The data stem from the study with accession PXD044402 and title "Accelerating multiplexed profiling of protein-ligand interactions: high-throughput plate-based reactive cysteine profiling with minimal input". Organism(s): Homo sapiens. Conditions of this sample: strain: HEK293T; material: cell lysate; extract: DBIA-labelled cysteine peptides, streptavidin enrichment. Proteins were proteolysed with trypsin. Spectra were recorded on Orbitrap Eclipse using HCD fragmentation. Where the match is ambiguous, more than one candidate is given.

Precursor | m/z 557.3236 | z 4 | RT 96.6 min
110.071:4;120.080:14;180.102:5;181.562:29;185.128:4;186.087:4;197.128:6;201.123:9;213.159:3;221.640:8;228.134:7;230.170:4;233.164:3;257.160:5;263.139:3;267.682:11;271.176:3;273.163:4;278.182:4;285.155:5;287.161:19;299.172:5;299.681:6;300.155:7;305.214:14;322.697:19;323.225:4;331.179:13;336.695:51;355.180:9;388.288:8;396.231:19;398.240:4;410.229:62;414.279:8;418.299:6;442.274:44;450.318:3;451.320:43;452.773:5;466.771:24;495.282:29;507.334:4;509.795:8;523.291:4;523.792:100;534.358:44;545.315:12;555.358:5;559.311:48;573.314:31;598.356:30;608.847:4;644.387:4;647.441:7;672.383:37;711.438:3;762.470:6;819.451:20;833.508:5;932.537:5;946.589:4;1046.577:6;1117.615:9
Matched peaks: [(451.320, "y1 +K(tmtpro)"), (598.356, "y2 +M(ox)"), (299.681, "y2^2"), (711.438, "y3 +I"), (442.274, "b1 +(tmtpro)-H"), (221.640, "b1^2"), (573.314, "b2 +M"), (287.161, "b2^2"), (672.383, "b3 +V"), (336.695, "b3^2"), (819.451, "b4 +F"), (410.229, "b4^2"), (932.537, "b5 +L"), (466.771, "b5^2"), (495.282, "b6^2 +G"), (1046.577, "b7 +G"), (523.792, "b7^2"), (1117.615, "b8 +A"), (559.311, "b8^2"), (608.847, "b9^2 +V"), (534.358, "y2-CH4SO"), (267.682, "y2-CH4SO^2"), (647.441, "y3-CH4SO"), (762.470, "y4-CH4SO"), (833.508, "y5-CH4SO"), (946.589, "y6-CH4SO"), (414.279, "a1"), (545.315, "a2"), (644.387, "a3"), (185.128, "int. LA"), (186.087, "int. GGA"), (213.159, "int. VL"), (228.134, "int. LGG"), (285.155, "int. GGAV"), (299.172, "int. LGGA"), (300.155, "int. LAD"), (110.071, "H immonium"), (120.080, "F immonium"), (305.214, "intact tag")]
Rank 1: (tmtpro)-HMVFLGGAVLADIM(ox)K(tmtpro) (0.99)
Modified residues: a TMTpro tag on the N-terminus, oxidation on M14 and a TMTpro tag on K15
Matched intensity: 80%
Residues the ladder does not order: L10-D12